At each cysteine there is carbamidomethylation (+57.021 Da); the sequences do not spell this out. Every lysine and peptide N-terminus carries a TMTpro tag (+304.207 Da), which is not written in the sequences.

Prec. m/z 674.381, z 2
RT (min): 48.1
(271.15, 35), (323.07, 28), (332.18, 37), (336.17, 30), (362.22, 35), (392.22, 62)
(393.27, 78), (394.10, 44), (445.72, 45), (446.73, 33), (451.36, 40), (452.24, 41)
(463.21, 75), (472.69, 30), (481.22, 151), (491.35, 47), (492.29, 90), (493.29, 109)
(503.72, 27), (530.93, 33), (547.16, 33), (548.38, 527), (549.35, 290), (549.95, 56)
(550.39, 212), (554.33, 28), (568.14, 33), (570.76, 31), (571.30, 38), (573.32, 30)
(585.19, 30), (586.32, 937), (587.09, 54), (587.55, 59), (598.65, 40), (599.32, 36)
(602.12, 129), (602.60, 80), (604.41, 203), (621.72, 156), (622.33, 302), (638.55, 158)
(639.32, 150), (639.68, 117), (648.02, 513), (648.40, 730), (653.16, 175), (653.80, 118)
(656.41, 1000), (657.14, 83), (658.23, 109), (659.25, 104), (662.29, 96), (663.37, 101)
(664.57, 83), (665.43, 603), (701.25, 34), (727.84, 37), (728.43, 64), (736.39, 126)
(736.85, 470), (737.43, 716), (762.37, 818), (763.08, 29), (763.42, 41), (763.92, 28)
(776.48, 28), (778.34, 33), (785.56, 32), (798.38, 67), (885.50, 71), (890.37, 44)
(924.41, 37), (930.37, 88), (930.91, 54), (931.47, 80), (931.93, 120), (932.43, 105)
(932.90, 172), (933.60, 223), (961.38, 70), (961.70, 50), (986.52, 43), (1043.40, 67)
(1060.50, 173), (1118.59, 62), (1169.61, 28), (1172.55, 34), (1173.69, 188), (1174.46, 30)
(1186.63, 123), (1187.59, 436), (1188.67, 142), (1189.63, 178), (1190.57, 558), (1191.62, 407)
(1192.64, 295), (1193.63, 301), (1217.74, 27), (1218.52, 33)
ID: GTSPDQAVLR, probability 99%
Modified residues: only the fixed ones
Calculated mass: 1346.7479 Da
Matched intensity: 21%
Bonds covered: 8 of 9
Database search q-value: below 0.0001
Measured neutral mass: 1346.747 Da
Order taken from the database: P4-D5
Explained peaks:
586.32 y(5)
798.38 y(7) +PD
885.50 y(8) +S
986.52 y(9) +T
362.22 b(1) +G
463.21 b(2) +T
762.37 b(5) +SPD
890.37 b(6) +Q
961.38 b(7) +A
1060.50 b(8) +V
1173.69 b(9) +L
271.15 y(2)-NH3
665.43 precursor-H2O++

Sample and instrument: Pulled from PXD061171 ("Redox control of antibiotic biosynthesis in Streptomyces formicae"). organism=Streptomyces formicae. Peptides were produced with trypsin as the protease. The instrument in this experiment was Orbitrap Eclipse; ions were fragmented by CID. MS2 resolution: low (0.5 m/z tolerance).